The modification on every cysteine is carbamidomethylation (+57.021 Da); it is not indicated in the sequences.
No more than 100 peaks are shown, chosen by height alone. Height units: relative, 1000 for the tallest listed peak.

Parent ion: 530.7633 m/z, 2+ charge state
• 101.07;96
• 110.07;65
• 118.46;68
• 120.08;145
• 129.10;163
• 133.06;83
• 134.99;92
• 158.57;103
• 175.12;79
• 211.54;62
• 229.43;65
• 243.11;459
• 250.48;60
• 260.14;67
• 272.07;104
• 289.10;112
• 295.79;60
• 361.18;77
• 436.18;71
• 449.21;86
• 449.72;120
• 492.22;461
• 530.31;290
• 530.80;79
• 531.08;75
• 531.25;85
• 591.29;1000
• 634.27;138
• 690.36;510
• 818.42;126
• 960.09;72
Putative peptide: GANQVVMGER (99%)
Formula: C42H73N15O15S
Theoretical neutral mass: 1059.5131 Da
Share of listed intensity explained: 55%
Bonds covered: 6 of 9
Source protein: Putative cation/proton antiporter YbaL (ybaL, P39830)
Species: Escherichia coli
What each peak is: 101.07 (a2+); 175.12 (y1+); 243.11 (b3+); 361.18 (y3+); 492.22 (y4+); 591.29 (y5+); 690.36 (y6+); 818.42 (y7+)

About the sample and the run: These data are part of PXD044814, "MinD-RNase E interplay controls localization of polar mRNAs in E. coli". The sample was taken from Escherichia coli. The sample: strain: chi1488 (minicell-producing); material: minicells (cell poles); extract: anti-GFP pull-down of MS2-GFP-bound RNA, on-bead tryptic digest. Digestion of the proteins employed trypsin. Spectrometer: Q Exactive Plus. Processing: isotope clusters collapsed and converted to charge 1; other peaks left as measured.